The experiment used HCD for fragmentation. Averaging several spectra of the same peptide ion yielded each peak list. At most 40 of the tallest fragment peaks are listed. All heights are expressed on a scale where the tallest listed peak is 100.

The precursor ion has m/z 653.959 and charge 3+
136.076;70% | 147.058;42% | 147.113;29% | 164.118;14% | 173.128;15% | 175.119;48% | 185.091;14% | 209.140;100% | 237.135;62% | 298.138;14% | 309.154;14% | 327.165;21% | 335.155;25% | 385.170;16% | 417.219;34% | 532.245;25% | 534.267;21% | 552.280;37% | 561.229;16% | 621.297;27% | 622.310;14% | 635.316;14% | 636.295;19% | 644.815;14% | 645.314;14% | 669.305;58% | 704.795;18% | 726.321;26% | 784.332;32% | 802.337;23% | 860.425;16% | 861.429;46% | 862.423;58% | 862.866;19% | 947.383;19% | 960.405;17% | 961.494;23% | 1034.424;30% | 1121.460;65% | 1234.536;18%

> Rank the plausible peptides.
HVDTVC[Propionamide]ISSYDHDNQR 99%

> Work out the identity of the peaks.
- a2, 209.14
- imm(Y), 136.08
- y9, 1121.46
- b2, 237.14
- y5, 669.31
- y1, 175.12
- b5, 552.28
- y3, 417.22
- y6, 784.33
- y8, 1034.42
- b6, 726.32
- y5^2, 335.16
- y4, 532.25
- b5-18, 534.27
- y7, 947.38
- y11^2, 704.80
- y10, 1234.54
- y9^2, 561.23

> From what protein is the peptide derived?
Xanthine-guanine phosphoribosyltransferase (gpt, P0A9M5), residues 54 to 69.

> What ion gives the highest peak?
Assignment for m/z 209.140: a2, i.e. the first 2 residues (HV), charge 1+, minus CO.

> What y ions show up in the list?
y1, y3, y4, y5, y6, y7, y8, y9, y10 and y11.